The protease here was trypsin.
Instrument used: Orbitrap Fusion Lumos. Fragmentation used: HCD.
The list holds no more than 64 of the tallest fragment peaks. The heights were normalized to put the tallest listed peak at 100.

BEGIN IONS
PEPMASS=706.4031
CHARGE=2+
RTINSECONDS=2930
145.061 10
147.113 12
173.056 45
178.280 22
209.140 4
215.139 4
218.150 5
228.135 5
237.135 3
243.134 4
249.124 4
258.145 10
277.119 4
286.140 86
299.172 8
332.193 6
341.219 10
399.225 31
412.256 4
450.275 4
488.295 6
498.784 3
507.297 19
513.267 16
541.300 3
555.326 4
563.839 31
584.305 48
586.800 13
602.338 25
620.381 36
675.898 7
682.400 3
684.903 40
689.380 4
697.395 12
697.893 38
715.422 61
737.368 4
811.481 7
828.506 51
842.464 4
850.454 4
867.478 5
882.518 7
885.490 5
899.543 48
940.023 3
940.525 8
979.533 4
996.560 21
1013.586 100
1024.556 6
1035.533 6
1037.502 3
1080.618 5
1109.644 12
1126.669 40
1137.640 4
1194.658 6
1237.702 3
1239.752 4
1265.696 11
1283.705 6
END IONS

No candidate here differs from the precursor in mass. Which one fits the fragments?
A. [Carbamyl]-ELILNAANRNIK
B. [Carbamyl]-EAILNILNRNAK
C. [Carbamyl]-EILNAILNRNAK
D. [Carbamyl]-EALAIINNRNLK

Best fit: C

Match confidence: 90%
Peak identities:
a_1 145.06
y_1 147.11
b_1 173.06
y_2 218.15
int LN 228.14
a_2 258.15
b_2 286.14
int LNA 299.17
y_3 332.19
int ILN 341.22
b_3 399.23
int ILNA 412.26
y_8++ 450.28
y_4 488.30
y_9-NH3++ 498.78
y_9++ 507.30
b_4 513.27
y_10-NH3++ 555.33
y_10++ 563.84
b_5 584.31
y_5 602.34
y_11++ 620.38
b_6 697.40
precursor-NH3++ 697.89
y_6 715.42
y_7-NH3 811.48
y_7 828.51
y_8-NH3 882.52
y_8 899.54
y_9-NH3 996.56
y_9 1013.59
b_9 1080.62
y_10-NH3 1109.64
y_10 1126.67
b_10 1194.66
a_11 1237.70
y_11 1239.75
b_11 1265.70